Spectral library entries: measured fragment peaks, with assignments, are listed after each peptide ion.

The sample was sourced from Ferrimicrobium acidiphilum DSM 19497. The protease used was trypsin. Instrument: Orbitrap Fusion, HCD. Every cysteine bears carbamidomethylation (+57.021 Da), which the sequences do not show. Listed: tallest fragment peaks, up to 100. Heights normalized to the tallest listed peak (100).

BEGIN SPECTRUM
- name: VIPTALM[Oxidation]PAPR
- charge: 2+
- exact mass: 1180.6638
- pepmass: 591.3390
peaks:
119.725, 13%
125.363, 15%
133.086, 77%
150.049, 15%
158.460, 14%
173.382, 36%
185.165, 26% "a2"
198.581, 18%
332.164, 21% "int. ALM[Oxidation]"
366.410, 18%
440.264, 45% "y4"
485.266, 100% "y9(2+)"
587.295, 27% "y5"
701.377, 20%
771.422, 35% "y7"
840.039, 21%
872.475, 37% "y8"
905.521, 34% "y9-64"
969.516, 49% "y9"
END SPECTRUM
How sure: firm, 99%

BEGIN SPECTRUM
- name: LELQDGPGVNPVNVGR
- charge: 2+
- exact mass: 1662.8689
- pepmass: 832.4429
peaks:
173.399, 13%
175.118, 4% "y1"
215.138, 6% "a2"
225.122, 3% "b2-18"
232.116, 2%
232.140, 29% "y2"
242.149, 11% "int. LQ"
243.133, 35% "b2"
244.093, 2% "int. QD"
250.185, 1%
267.635, 1%
331.208, 12% "y3"
340.149, 2%
353.183, 2% "int. ELQ-18"
356.217, 14% "b3"
357.177, 15% "int. LQD"
368.192, 3% "int. PGVN"
371.192, 4% "int. ELQ"
373.245, 6%
397.174, 2%
414.198, 3% "int. LQDG"
415.183, 4%
425.212, 2% "int. NPVN"
426.201, 3%
445.251, 22% "y4"
456.282, 2% "a4"
484.275, 9% "b4"
486.216, 4% "int. ELQD"
504.782, 5% "y10(2+)"
509.234, 3%
524.281, 2%
526.210, 2%
528.268, 3%
533.293, 7% "y11(2+)"
537.234, 3%
540.240, 2%
543.240, 2%
544.321, 2% "y5"
554.273, 2%
581.293, 3% "b5-18"
590.813, 2% "y12(2+)"
599.304, 19% "b5"
610.311, 1%
624.349, 3% "y6-17"
628.335, 3%
638.320, 4% "b6-18"
641.373, 73% "y6"
645.831, 13% "y13-18(2+)"
650.310, 2%
654.837, 19% "y13(2+)"
656.324, 9% "b6"
667.341, 5%
668.311, 3%
693.866, 2%
702.374, 6% "y14-18(2+)"
702.868, 8% "y14-17(2+)"
711.379, 32% "y14(2+)"
737.394, 3%
738.386, 3% "y7-17"
750.367, 2%
755.416, 96% "y7"
781.389, 6%
792.394, 2% "b8-18"
793.388, 3%
796.386, 2%
810.403, 5% "b8"
814.429, 2%
814.926, 4%
815.416, 4%
823.436, 19% "prec-18(2+)"
824.427, 4%
834.441, 3%
854.484, 13% "y8"
881.472, 3% "a9"
891.459, 4% "b9-18"
892.443, 4% "b9-17"
909.467, 21% "b9"
911.504, 7% "y9"
988.471, 2%
991.534, 2% "y10-17"
1005.502, 6% "b10-18"
1006.491, 3% "b10-17"
1008.558, 82% "y10"
1023.510, 18% "b10"
1048.554, 3% "y11-17"
1065.580, 100% "y11"
1162.587, 3% "y12-18"
1163.586, 4% "y12-17"
1180.607, 90% "y12"
1190.604, 2%
1219.631, 7% "b12"
1290.641, 2%
1291.639, 8% "y13-17"
1308.664, 23% "y13"
1333.677, 3% "b13"
1414.746, 2%
1415.703, 3%
1421.743, 9% "y14"
1422.720, 4%
1432.744, 8% "b14"
END SPECTRUM
How sure: firm, 99%

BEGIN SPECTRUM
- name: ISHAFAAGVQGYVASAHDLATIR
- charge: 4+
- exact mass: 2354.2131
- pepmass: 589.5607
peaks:
175.119, 4% "y1"
182.663, 2%
186.086, 3% "int. QG"
186.117, 2%
193.097, 4% "int. GY-28"
221.093, 6% "int. GY"
228.135, 3% "int. VQ"
235.144, 4%
271.175, 2% "y2-17"
275.293, 3%
277.419, 2%
320.163, 9% "int. GYV"
332.123, 3%
349.151, 6% "int. QGY"
364.200, 5%
378.200, 6% "b8(2+)"
389.257, 3%
403.199, 7%
409.220, 3% "b4"
411.941, 3%
413.234, 10% "y7(2+)"
413.734, 14%
428.233, 4%
431.194, 5%
476.749, 3%
492.269, 18% "y9(2+)"
495.262, 20%
495.597, 24%
501.596, 5%
514.246, 4%
520.274, 3% "b11(2+)"
527.788, 36% "y10(2+)"
556.292, 4% "b5"
573.375, 9% "y5"
577.323, 38% "y11(2+)"
585.280, 6%
608.322, 3%
615.345, 5%
627.327, 12% "b6"
642.303, 10%
658.854, 17% "y12(2+)"
668.345, 5%
684.348, 5%
687.366, 95% "y13(2+)"
688.378, 32%
689.406, 6%
698.366, 12% "b7"
707.386, 4%
724.891, 9%
727.391, 6% "a8"
737.377, 4% "b8-18"
741.376, 5%
742.387, 17% "y14-18(2+)"
742.884, 56% "y14-17(2+)"
751.395, 30% "y14(2+)"
755.387, 100% "b8"
762.396, 3%
783.410, 5%
798.428, 3%
825.462, 22% "y7"
829.437, 4% "y16(2+)"
829.936, 4% "y16(2+) isotope"
854.456, 30% "b9"
896.499, 14% "y8"
983.530, 22% "y9"
1039.537, 5% "b11"
1040.539, 7%
1054.569, 30% "y10"
1153.633, 6% "y11"
1368.370, 4%
1797.284, 3%
END SPECTRUM
How sure: firm, 99%